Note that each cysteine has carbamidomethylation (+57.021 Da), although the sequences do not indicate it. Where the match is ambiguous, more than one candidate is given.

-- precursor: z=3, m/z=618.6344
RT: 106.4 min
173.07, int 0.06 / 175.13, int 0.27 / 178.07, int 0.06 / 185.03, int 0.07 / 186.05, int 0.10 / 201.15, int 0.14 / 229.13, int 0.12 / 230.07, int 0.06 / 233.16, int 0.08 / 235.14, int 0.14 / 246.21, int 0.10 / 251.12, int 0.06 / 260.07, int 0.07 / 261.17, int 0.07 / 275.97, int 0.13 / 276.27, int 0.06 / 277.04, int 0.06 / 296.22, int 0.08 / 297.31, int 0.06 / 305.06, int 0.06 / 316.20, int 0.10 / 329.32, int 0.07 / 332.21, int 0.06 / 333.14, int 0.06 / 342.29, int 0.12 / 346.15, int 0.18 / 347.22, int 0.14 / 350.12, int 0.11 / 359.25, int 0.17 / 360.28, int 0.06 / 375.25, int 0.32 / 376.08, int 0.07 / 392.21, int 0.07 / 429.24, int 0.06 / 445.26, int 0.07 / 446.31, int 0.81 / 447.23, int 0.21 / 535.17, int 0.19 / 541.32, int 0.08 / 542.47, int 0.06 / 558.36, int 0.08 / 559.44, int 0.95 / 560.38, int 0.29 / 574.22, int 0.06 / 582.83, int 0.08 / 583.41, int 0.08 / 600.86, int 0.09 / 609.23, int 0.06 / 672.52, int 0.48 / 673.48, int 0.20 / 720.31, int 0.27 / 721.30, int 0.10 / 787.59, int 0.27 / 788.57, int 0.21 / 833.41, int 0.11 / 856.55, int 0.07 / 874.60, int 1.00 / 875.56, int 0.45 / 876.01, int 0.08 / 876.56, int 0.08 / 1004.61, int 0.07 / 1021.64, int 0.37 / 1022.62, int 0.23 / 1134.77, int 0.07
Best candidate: CDVCGQLFSDLLSLAR
Estimated confidence: very high
Molecular formula: C78H128N22O26S2; Monoisotopic mass: 1852.8812 Da; Mass error: +0.1 ppm; Share of listed intensity explained: 72%; Backbone bonds with an ion: 13 of 15; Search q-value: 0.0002
Assigned peaks: 175.13 = y1; 229.13 = y2-NH3; 246.21 = y2; 276.27 = b2; 342.29 = y3-NH3; 359.25 = y3; 360.28 = y3 iso1; 375.25 = b3; 376.08 = b3 iso1; 446.31 = y4; 447.23 = y4 iso1; 535.17 = b4; 541.32 = y5-H2O; 559.44 = y5; 560.38 = y5 iso1; 574.22 = b5-H2O; 582.83 = b10-H2O^2; 672.52 = y6; 673.48 = y6 iso1; 720.31 = b6; 721.30 = b6 iso1; 787.59 = y7; 833.41 = b7; 856.55 = y8-H2O; 874.60 = y8; 875.56 = y8 iso1; 1004.61 = y9-NH3; 1021.64 = y9; 1022.62 = y9 iso1; 1134.77 = y10

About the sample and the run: Proteolytic enzyme: trypsin. Fragmented using HCD. The fragment scans are low resolution (about ±0.5 m/z).